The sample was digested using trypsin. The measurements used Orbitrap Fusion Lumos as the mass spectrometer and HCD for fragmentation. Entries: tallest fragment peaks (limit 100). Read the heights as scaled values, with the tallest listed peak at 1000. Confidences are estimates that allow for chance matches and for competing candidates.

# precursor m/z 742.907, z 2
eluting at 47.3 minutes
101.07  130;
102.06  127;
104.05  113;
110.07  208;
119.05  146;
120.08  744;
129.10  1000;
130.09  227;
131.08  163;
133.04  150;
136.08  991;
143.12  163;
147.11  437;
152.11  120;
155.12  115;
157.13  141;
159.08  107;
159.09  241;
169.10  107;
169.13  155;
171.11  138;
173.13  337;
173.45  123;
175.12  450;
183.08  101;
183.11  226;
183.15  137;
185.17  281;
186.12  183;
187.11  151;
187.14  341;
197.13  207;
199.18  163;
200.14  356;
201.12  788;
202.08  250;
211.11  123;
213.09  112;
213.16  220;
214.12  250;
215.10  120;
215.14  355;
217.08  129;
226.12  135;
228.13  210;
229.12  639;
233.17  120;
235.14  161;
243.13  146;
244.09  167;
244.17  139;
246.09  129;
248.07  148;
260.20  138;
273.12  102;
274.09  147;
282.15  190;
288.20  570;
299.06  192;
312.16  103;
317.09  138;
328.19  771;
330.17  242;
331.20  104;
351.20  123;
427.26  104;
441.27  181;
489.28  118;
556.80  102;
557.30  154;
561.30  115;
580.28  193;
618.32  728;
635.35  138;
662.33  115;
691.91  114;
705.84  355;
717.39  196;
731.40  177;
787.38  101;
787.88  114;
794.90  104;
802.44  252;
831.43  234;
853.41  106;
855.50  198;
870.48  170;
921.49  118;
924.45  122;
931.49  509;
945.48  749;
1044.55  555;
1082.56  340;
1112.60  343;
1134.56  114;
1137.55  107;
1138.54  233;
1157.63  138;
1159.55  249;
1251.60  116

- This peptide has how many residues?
  Its length is 14 residues.

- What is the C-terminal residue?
  Arginine, R.

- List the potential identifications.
  IDVLVNNVGGTDLR
Chance of being right: 0.99

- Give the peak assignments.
  a2 (201.12); b3 (328.19); y9 (945.48); y6 (618.32); b2 (229.12); y2 (288.20); y10 (1044.55); y1 (175.12); int. VGG (214.12); int. TDL (330.17); y8 (831.43); y7 (717.39); b4 (441.27); y11 (1157.63); b2-H2O (211.11); y5 (561.30); int. DVLV (427.26); int. TDL-H2O (312.16)

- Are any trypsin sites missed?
  Zero.

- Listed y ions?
  y1, y2, y5, y6, y7, y8, y9, y10 and y11.

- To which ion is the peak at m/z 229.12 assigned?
  The ion at m/z 229.12 is b2, corresponding to the first 2 residues (ID), charge 1+.

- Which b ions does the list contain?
  b2, b3 and b4.